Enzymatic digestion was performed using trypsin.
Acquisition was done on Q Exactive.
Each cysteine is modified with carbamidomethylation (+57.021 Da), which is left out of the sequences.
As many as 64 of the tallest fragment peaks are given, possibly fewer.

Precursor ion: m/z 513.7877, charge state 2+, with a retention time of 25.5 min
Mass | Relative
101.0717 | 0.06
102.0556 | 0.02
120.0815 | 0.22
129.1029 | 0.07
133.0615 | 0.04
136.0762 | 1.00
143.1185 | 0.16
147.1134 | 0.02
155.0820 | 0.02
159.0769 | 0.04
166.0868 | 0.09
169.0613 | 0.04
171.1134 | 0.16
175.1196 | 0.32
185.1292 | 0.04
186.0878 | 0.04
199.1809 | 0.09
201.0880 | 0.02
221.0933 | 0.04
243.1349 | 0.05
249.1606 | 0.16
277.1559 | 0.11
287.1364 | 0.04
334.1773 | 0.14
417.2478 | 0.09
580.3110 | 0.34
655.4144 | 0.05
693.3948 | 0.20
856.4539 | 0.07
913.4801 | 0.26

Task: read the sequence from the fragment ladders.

For precursor m/z 513.7877 and charge 2+: neutral mass 1025.561 Da.

y series, C-terminal residue first, counted from water plus a proton (19.018):
y1 175.1196: +156.1018 = R
y3 417.2478: +242.1282 = a gap, perhaps E + L/I, or K + N
y4 580.3110: +163.0632 = Y
y5 693.3948: +113.0838 = L/I
y6 856.4539: +163.0591 = Y
y7 913.4801: +57.0262 = G
From the last y ion to the intact peptide (MH+): 113.09 = L/I

b ions in order from the N-terminus, measured from a proton (1.007):
b2 171.1134: +170.1061 = a gap, perhaps A + V, or G + L/I
b3 334.1773: +163.0639 = Y

So far the sequence reads LGYLY<gap 242.1282>R, with masses in place of the unread parts. L stands for leucine or isoleucine, which have the same mass.

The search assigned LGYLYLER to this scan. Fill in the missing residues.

242.1282: LE, 242.127 by calculation
Peptide mass: 1025.555 Da (calculated).

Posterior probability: 0.99
Interpreted peaks: y1 at 175.1196 | y3 at 417.2478 | y4 at 580.3110 | y5 at 693.3948 | y6 at 856.4539 | y7 at 913.4801 | b2 at 171.1134 | b3 at 334.1773 | y2-NH3 at 287.1364 | a2 at 143.1185 | int. GY at 221.0933 | int. LE at 243.1349 | int. YL-CO at 249.1606 | int. YL at 277.1559 | E immonium at 102.0556 | Y immonium at 136.0762